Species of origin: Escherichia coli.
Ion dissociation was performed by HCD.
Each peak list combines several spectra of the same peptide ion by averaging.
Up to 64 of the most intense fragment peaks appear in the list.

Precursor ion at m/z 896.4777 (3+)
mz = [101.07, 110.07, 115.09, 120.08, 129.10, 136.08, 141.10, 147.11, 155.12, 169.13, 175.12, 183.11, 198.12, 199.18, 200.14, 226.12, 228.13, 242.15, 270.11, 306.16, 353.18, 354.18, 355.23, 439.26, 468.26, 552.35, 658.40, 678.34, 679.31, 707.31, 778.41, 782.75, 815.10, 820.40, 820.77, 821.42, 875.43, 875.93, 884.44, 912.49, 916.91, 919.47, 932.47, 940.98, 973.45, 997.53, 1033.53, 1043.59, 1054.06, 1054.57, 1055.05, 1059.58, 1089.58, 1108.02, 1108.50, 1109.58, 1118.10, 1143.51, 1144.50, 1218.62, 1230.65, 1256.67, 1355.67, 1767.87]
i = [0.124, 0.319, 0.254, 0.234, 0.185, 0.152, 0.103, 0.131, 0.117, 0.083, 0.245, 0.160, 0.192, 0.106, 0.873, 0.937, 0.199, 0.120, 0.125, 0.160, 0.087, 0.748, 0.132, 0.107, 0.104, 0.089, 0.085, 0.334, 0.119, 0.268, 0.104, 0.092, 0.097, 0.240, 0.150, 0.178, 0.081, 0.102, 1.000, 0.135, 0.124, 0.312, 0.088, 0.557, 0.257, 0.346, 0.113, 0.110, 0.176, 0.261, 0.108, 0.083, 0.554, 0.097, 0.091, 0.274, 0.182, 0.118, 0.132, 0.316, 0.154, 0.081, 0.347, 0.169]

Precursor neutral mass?
M = (m/z − 1.00728) × 3 = 2686.411 Da.

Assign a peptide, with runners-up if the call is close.
1) NIPQQLILPDTVHEGIVINSAEMR, 0.99

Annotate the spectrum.
imm(Q) 101.07, imm(H) 110.07, y1 175.12, internal-PQ-CO 198.12, a2 200.14, internal-PQ 226.12, b2 228.13, internal-QL 242.15, y2 306.16, internal-PQQ 354.18, internal-QLI 355.23, y12++ 678.34, internal-PDTVHE 679.31, y6 707.31, y14++ 778.41, y7 820.40, y22+++ 820.77, y16-H2O++ 875.43, y16-NH3++ 875.93, y16++ 884.44, y8 919.47, y17-NH3++ 932.47, y17++ 940.98, y18++ 997.53, y19++ 1054.06, y19++ iso1 1054.57, y10 1089.58, y20-NH3++ 1109.58, y20++ 1118.10, y11 1218.62, y22++ 1230.65, y12 1355.67, y16 1767.87